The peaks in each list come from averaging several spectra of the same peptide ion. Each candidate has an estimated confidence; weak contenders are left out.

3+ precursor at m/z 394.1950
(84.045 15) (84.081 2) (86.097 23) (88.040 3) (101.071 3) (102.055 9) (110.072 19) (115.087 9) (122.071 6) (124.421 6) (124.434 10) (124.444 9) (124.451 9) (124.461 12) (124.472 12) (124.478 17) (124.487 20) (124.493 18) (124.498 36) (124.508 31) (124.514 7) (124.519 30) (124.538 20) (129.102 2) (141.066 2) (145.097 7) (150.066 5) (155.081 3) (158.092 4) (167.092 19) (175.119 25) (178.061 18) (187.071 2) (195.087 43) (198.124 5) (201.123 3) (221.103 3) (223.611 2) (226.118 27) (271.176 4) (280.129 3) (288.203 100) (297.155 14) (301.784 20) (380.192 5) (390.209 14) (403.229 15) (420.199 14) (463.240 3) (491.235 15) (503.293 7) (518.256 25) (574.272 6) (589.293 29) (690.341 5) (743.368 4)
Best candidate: GHPQATADDIR
P(correct): 99%
Chemical formula: C48H77N17O18
Monoisotopic mass: 1179.5632 Da
Stretches of unproven order: G1-H2
Fragment assignments: {"288.203": "y2", "195.087": "b2", "589.293": "y5", "226.118": "int(PQ)", "518.256": "y4", "175.119": "y1", "86.097": "imm L/I", "110.072": "imm H", "167.092": "a2", "403.229": "y3", "84.045": "imm Q-NH3", "491.235": "b5", "420.199": "b4", "297.155": "y8+++", "574.272": "b6-H2O", "198.124": "int(PQ-CO)", "690.341": "y6", "743.368": "y7-H2O", "271.176": "y2-NH3", "158.092": "y1-NH3", "88.040": "imm D", "101.071": "imm Q", "463.240": "a5", "187.071": "int(AD)"}

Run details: Species of origin: Escherichia coli. The experiment used HCD for fragmentation.